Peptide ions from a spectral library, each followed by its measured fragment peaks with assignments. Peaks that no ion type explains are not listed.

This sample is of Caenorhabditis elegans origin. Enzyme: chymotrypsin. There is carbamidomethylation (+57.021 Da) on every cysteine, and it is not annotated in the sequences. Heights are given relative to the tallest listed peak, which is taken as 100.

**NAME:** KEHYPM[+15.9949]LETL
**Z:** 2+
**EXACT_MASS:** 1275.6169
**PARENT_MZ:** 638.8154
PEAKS
132.101 <26.6> [y1]
136.076 <17.7> [immonium Y]
215.139 <25.7> [y2-H2O]
233.149 <67.6> [y2]
240.134 <13.7> [b2-H2O]
258.145 <11.1> [b2]
344.182 <11.4> [y3-H2O]
358.180 <18.7> [internal PM[+15.9949]L]
377.193 <15.0> [b3-H2O]
395.204 <26.1> [b3]
430.173 <15.6> [internal EHY]
487.223 <26.4> [internal PM[+15.9949]LE]
530.273 <14.6> [a4]
558.268 <70.4> [b4]
719.365 <13.1> [y6]
738.357 <100.0> [b6-CH4SO]
802.356 <51.9> [b6]
851.442 <42.7> [b7-CH4SO]
887.446 <30.8> [a7]
915.441 <31.4> [b7]
980.484 <29.4> [b8-CH4SO]
1016.490 <16.2> [a8]
1044.483 <28.1> [b8]
Match probability: 0.99

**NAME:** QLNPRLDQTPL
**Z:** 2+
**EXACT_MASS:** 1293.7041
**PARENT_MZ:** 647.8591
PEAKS
214.155 <14.1> [a2]
224.140 <5.3> [b2-H2O]
229.155 <100.0> [y2]
242.150 <6.2> [b2]
330.203 <4.6> [y3]
338.183 <4.6> [b3-H2O]
482.273 <4.0> [internal PRLD]
819.448 <9.1> [b7-H2O]
820.432 <12.0> [b7-NH3]
837.459 <20.2> [b7]
939.526 <17.8> [y8]
947.508 <8.1> [b8-H2O]
948.491 <10.1> [b8-NH3]
1038.568 <36.7> [a9]
1048.553 <17.2> [b9-H2O]
1053.568 <21.8> [y9]
1066.564 <23.9> [b9]
Match probability: 0.99

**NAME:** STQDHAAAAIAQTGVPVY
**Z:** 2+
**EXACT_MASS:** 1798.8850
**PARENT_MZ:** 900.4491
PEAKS
169.134 <100.0> [internal VP-CO]
182.081 <9.8> [y1]
197.129 <76.4> [internal VP]
281.150 <17.3> [y2]
378.203 <50.8> [y3]
541.237 <13.4> [a5]
569.232 <14.6> [b5]
612.274 <9.3> [a6]
622.258 <6.1> [b6-H2O]
640.269 <36.4> [b6]
683.312 <7.2> [a7]
711.306 <31.5> [b7]
754.348 <7.6> [a8]
782.342 <41.7> [b8]
825.386 <9.5> [a9]
835.368 <5.2> [b9-H2O]
853.380 <77.8> [b9]
938.465 <5.8> [a10]
966.464 <48.0> [b10]
1037.500 <24.7> [b11]
1165.560 <9.9> [b12]
1248.592 <6.3> [b13-H2O]
1305.620 <6.4> [b14-H2O]
1323.630 <9.2> [b14]
1394.702 <6.8> [a15]
1422.692 <7.9> [b15]
Match probability: 0.99

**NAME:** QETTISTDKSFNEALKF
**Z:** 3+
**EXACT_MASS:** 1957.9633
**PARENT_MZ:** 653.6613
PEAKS
166.086 <18.7> [y1]
187.144 <38.1> [internal TI-CO]
215.139 <13.7> [internal TI]
230.114 <31.9> [a2]
240.098 <31.2> [b2-H2O]
242.187 <34.8> [internal LK]
244.093 <20.0> [internal NE]
244.130 <17.7> [internal DK]
258.109 <21.0> [b2]
277.155 <22.2> [y2-NH3]
294.182 <100.0> [y2]
315.131 <28.4> [internal NEA]
341.146 <16.1> [b3-H2O]
407.266 <18.5> [y3]
442.194 <30.0> [b4-H2O]
478.303 <11.9> [y4]
555.279 <29.3> [b5-H2O]
721.390 <13.6> [y6]
858.385 <35.2> [b8-H2O]
868.455 <14.4> [y7]
955.492 <38.2> [y8]
1386.694 <41.2> [y12]
1499.777 <12.4> [y13]
Match probability: 0.99